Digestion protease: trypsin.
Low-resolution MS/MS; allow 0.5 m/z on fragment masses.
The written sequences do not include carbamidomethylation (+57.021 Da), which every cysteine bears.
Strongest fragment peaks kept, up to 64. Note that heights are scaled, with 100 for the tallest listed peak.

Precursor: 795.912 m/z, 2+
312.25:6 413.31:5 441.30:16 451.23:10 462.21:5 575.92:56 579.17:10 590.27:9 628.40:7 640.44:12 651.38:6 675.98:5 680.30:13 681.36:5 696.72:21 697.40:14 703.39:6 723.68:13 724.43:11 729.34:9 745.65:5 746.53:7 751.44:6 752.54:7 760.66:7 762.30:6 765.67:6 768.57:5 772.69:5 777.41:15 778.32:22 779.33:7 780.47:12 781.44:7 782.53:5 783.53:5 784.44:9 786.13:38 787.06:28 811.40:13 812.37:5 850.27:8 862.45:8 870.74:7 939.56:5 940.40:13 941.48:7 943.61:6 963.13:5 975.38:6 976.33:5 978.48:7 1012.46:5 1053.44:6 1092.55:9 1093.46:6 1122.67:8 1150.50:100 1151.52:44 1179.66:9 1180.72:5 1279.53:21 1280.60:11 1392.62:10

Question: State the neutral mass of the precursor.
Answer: First m/z − 1.00728, then × 2: 1589.809 Da.

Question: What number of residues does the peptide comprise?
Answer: Its length is 13 residues.

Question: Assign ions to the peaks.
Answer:
mz,ion
451.23,y3
579.17,y4
680.30,y5
811.40,y6
940.40,y7
1053.44,y8
1150.50,y9
575.92,y9²⁺
1279.53,y10
640.44,y10²⁺
1392.62,y11
696.72,y11²⁺
746.53,y12²⁺
312.25,b3
441.30,b4
651.38,b6
780.47,b7
1012.46,b9
1122.67,b10-H2O
413.31,a4
681.36,y5 iso1
781.44,b7 iso1
812.37,y6 iso1
941.48,y7 iso1
1151.52,y9 iso1
1280.60,y10 iso1

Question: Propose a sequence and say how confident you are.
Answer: VVIEPLEMTQEFR
Certainty: firm